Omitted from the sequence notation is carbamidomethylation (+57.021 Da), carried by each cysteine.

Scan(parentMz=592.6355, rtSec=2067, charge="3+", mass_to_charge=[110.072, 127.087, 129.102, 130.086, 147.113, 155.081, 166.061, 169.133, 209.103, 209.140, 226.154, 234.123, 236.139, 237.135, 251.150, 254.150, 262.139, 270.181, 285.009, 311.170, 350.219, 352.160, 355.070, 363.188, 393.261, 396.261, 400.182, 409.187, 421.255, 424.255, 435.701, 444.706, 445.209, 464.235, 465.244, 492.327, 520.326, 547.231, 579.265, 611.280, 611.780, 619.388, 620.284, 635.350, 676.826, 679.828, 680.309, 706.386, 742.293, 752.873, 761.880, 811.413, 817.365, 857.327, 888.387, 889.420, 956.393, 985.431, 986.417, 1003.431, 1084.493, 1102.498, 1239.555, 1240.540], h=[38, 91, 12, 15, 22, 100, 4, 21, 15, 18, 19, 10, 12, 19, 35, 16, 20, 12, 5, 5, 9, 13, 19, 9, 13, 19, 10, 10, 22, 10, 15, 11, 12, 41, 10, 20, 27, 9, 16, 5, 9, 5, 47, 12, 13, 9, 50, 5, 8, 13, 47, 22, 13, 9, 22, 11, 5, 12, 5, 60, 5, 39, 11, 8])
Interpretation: GPVGLLHVDAHTDTTDK
Est. probability: 99%
Mods: none | Chemical formula: C76H122N22O27 | Precursor error: -0.2 ppm | Share of listed intensity explained: 81% | Bonds covered: 15 of 16 | Protein match: Guanidino acid hydrolase, mitochondrial (AGMAT, Q9BSE5) | Residues: 177-193 | Stretches of unproven order: G1-P2
Explained peaks: 155.08 = b2, 127.09 = a2, 1003.43 = y9, 680.31 = y6, 761.88 = y14++, 620.28 = y11++, 464.24 = y4, 1102.50 = y10, 110.07 = Imm-H, 251.15 = int(LH), 811.41 = y15++, 147.11 = y1, 421.26 = int(GLLH), 262.14 = y2, 237.14 = int(HV), 396.26 = a5, 226.15 = a3, 209.14 = int(HV-CO), 254.15 = b3, 579.27 = y5, 130.09 = y1-NH3, 435.70 = y8-H2O++, 209.10 = int(AH), 352.16 = int(HVD), 817.37 = y7, 676.83 = y12++, 752.87 = y14-H2O++, 129.10 = y1-H2O, 270.18 = int(VGL), 985.43 = y9-H2O, 445.21 = y8++ isotope, 236.14 = b3-H2O, 444.71 = y8++, 1239.56 = y11, 400.18 = y7-H2O++, 465.24 = int(LHVD), 409.19 = y7++, 424.26 = b5, 363.19 = y3, 350.22 = int(LHV), 311.17 = b4, 611.28 = y11-H2O++, 1084.49 = y10-H2O

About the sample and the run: Sample from Homo sapiens. Ion dissociation was performed by HCD.